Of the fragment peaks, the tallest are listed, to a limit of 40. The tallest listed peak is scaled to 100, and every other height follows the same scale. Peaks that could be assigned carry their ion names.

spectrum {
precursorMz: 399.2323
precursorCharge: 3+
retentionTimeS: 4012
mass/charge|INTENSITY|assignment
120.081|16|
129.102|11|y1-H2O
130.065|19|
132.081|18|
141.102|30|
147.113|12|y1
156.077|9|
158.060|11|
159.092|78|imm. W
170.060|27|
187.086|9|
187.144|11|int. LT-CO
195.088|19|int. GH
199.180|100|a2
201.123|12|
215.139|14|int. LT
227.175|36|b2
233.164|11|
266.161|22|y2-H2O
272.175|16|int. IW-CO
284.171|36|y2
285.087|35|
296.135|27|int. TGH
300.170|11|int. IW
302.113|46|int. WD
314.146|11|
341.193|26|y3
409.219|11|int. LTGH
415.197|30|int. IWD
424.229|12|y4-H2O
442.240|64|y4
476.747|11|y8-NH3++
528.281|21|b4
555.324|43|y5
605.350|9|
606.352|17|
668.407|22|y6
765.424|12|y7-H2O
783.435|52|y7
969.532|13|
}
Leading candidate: IIWDILTGHK
Confidence: 0.99
Modifications: none | Elemental formula: C57H90N14O14 | Mass error: -0.9 ppm | Bonds covered: 8 of 9 | Organism: Homo sapiens | Observed mass: 1194.675 Da | Residues the ladder does not order: none

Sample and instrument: Origin (species): Homo sapiens. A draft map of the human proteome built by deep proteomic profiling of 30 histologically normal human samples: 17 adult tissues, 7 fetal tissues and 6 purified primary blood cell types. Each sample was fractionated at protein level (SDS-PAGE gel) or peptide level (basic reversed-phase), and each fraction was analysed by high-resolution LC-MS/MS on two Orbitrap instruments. Recorded for this sample: clinical group: histologically normal; time: fetal; material: gut; extract: basic reversed-phase peptide fractionation; method: basic reversed-phase fractionation, LTQ Orbitrap Elite; fraction: 04. Spectra were acquired by HCD fragmentation.